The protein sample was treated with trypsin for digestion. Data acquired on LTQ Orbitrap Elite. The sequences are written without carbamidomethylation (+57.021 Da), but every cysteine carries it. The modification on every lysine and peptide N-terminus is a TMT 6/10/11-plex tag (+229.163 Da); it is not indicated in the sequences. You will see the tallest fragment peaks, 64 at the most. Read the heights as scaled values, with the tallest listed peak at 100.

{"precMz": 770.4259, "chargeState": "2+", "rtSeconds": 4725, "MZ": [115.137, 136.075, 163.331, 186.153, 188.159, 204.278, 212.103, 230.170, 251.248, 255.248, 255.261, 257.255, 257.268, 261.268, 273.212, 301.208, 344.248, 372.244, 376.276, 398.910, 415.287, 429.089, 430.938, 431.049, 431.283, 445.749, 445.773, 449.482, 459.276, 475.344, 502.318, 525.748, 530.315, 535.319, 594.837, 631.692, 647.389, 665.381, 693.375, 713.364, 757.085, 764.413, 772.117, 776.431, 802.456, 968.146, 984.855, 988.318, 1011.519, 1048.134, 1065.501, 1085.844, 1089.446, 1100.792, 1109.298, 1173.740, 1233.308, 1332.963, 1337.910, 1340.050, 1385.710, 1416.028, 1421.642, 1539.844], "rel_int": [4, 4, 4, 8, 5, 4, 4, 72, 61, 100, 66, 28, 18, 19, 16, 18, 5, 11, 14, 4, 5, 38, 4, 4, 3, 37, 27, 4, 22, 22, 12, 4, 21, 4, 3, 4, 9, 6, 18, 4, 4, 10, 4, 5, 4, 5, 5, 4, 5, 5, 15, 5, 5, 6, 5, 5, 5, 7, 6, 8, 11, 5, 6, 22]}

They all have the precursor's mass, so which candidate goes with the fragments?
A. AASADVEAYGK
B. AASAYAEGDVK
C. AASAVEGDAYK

The answer is AASAYAEGDVK, option B.

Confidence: confident
Assignments:
| m/z | ion |
|---|---|
| 136.075 | imm. Y |
| 230.170 | whole tag |
| 273.212 | a1 |
| 301.208 | b1 |
| 344.248 | a2 |
| 372.244 | b2 |
| 376.276 | y1 |
| 431.283 | a3 |
| 459.276 | b3 |
| 475.344 | y2 |
| 502.318 | a4 |
| 530.315 | b4 |
| 647.389 | y4 |
| 665.381 | a5 |
| 693.375 | b5 |
| 764.413 | b6 |
| 776.431 | y5 |
| 1065.501 | b9 |
| 1539.844 | precursor |